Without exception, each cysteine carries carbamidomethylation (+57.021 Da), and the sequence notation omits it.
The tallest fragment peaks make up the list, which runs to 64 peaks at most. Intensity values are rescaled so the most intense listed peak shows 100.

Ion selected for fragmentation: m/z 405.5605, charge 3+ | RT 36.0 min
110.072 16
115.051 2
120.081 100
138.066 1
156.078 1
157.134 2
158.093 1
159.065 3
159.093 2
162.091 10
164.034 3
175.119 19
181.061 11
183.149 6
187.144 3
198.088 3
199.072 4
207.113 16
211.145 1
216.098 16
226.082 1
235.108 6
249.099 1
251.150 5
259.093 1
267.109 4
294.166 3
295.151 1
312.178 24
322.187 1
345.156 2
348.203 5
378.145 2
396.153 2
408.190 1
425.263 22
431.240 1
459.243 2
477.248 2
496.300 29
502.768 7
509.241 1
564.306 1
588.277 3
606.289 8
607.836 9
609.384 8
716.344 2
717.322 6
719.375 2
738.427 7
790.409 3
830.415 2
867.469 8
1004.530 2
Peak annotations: 175.119: y(1) +R, 312.178: y(2) +H, 425.263: y(3) +L, 496.300: y(4) +A, 609.384: y(5) +I, 738.427: y(6) +E, 867.469: y(7) +E, 1004.530: y(8) +H, 502.768: y(8)^2, 211.145: b(2) +PL, 348.203: b(3) +H, 477.248: b(4) +E, 606.289: b(5) +E, 719.375: b(6) +I, 790.409: b(7) +A, 158.093: y(1)-NH3, 294.166: y(2)-H2O, 295.151: y(2)-NH3, 588.277: b(5)-H2O, 183.149: a(2), 607.836: p^2, 249.099: int. HE-H2O, 251.150: int. LH, 259.093: int. EE, 267.109: int. HE, 322.187: int. ALH, 396.153: int. HEE, 110.072: imm. H
Ranked matches:
1. PLHEEIALHR, very high, 99%
PTMs: none | Theoretical neutral mass: 1213.6568 Da | Mass error: +2.4 ppm | Intensity explained: 50% | Protein match: Mitogen-activated protein kinase kinase kinase 6 (MAP3K6, O95382) | Position in protein: 689-698 | Organism: Homo sapiens | Observed mass: 1213.660 Da | Order taken from the database: P1-L2

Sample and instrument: Sample: Homo sapiens. The data were collected using HCD fragmentation.